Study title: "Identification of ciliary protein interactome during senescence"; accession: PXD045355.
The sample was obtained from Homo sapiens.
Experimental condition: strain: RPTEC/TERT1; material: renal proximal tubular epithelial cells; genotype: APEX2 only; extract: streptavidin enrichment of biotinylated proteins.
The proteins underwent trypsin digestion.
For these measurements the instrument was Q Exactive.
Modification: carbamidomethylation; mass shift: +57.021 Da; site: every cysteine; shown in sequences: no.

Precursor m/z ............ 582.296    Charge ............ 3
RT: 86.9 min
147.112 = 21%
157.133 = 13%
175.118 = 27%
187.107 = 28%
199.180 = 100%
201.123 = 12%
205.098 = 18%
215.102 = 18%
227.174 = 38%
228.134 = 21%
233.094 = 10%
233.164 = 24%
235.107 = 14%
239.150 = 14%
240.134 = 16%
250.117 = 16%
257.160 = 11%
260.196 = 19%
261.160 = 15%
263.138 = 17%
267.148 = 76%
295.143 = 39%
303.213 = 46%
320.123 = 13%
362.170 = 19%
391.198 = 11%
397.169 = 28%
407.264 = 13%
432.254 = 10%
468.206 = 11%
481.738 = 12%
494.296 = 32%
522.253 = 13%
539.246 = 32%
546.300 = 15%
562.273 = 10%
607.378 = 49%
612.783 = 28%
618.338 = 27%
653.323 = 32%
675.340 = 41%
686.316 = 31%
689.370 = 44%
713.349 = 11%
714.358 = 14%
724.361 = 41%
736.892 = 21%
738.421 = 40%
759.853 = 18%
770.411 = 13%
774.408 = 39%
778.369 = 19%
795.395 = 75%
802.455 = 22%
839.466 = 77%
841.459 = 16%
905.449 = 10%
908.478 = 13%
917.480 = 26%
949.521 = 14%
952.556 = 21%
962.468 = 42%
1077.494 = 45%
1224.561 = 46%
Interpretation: LIFFFDGMVEQDKR [very high, 99%]
PTMs: none | Elemental formula: C81H121N19O22S | Matched intensity: 34% | Bond coverage: 11 of 13 | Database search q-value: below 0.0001 | Source protein: Constitutive coactivator of peroxisome proliferator-activated receptor gamma (FAM120B, Q96EK7) | Organism: Homo sapiens | Precursor neutral mass: 1743.866 Da | Order not shown by the fragments: Q11-D12
Fragment ions:
199.180,a(2)
1224.561,y(10)
303.213,y(2)
1077.494,y(9)
962.468,y(8)
675.340,y(5)
774.408,y(6)
227.174,b(2)
539.246,y(9)^2+
686.316,y(11)^2+
612.783,y(10)^2+
175.118,y(1)
759.853,y(12)^2+
546.300,y(4)
320.123,int. FDG
481.738,y(8)^2+
905.449,y(7)
Likely also present: KQPPSDAALTMLSFIK, 3+, precursor 582.99. Ions: y(1) 147.112, b(2) 257.160, y(2) 260.196, y(3) 407.264, y(4) 494.296, y(5) 607.378, b(6) 653.323, b(7) 724.361, y(6) 738.421, b(8) 795.395, y(7) 839.466, b(9) 908.478